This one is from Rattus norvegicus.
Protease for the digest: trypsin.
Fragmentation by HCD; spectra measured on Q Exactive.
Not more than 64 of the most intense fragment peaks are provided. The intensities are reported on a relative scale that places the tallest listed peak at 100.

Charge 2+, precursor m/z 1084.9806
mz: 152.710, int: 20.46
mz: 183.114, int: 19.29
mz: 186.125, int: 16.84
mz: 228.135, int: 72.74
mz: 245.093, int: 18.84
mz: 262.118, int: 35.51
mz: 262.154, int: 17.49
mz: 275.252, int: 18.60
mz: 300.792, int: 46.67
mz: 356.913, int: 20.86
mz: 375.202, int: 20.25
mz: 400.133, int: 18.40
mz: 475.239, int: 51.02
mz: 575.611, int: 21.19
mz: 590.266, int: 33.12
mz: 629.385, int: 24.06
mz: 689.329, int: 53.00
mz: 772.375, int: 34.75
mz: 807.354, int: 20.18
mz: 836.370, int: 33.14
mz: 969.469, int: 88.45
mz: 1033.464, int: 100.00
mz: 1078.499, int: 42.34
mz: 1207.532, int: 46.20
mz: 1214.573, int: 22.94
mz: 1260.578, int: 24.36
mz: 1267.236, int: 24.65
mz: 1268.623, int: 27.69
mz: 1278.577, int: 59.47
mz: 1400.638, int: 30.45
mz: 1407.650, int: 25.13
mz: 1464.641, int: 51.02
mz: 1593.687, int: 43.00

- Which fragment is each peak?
  475.239	y3 +NWR
590.266	y4 +D
689.329	y5 +V
836.370	y6 +M[Oxidation]
1078.499	y8 +EL
1207.532	y9 +E
1278.577	y10 +A
1464.641	y12 +GE
1593.687	y13 +E
228.135	b2 +LN
375.202	b3 +F
772.375	y6-64
1214.573	y10-64
1260.578	y10-18
1400.638	y12-64
262.118	int. NF

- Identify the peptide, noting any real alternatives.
  LNFNSEGEAEELM[Oxidation]VDNWR [0.99]

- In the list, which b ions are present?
  b2 and b3.

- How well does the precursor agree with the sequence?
  Against the calculated m/z of 1084.9813, the error is -0.6 ppm.

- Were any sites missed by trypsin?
  None.